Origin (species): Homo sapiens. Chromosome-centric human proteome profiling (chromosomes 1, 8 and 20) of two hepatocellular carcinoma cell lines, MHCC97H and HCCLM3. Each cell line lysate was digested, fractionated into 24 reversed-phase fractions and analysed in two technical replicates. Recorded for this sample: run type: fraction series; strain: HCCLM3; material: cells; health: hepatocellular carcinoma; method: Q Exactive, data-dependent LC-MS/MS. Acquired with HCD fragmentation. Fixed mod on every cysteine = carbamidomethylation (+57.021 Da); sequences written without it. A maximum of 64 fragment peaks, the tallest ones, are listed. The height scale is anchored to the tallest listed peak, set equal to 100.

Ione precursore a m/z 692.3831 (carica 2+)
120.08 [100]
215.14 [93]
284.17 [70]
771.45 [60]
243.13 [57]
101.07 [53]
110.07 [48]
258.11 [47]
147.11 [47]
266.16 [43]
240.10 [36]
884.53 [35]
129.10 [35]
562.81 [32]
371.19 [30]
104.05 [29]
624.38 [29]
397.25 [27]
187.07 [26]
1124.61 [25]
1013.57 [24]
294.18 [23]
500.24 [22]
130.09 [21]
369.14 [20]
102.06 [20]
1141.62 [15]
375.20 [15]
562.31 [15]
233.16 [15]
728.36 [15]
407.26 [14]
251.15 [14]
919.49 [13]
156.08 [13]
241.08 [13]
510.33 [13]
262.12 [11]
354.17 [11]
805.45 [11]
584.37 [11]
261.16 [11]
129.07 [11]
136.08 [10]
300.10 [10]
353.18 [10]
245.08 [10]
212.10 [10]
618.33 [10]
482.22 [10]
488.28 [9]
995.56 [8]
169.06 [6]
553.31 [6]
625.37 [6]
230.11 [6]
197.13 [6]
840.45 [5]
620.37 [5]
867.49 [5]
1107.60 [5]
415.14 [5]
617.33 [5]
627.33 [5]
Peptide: LEQEIFNLLHK
Confidence: 99%
Calculated monoisotopic mass: 1382.7558 Da | Precursor error: -3.0 ppm | Share of listed intensity explained: 78% | Residues the ladder does not order: L1-E2
Explained peaks: {"120.08": "F immonium", "215.14": "a2", "284.17": "y2", "771.45": "y6", "243.13": "b2", "101.07": "Q immonium", "110.07": "H immonium", "258.11": "internal-EQ", "147.11": "y1", "266.16": "y2-H2O", "240.10": "internal-EQ-H2O", "884.53": "y7", "129.10": "y1-H2O", "562.81": "y9-NH3^2+", "371.19": "b3", "624.38": "y5", "397.25": "y3", "1124.61": "y9-NH3", "1013.57": "y8", "500.24": "b4", "130.09": "y1-NH3", "102.06": "E immonium", "375.20": "internal-IFN", "562.31": "y9-H2O^2+", "233.16": "internal-IF-CO", "251.15": "internal-LH", "510.33": "y4", "262.12": "internal-FN", "354.17": "b3-NH3", "261.16": "internal-IF", "353.18": "b3-H2O", "482.22": "b4-H2O", "488.28": "internal-IFNL", "995.56": "y8-H2O", "230.11": "internal-EQ-CO", "627.33": "y10-NH3^2+"}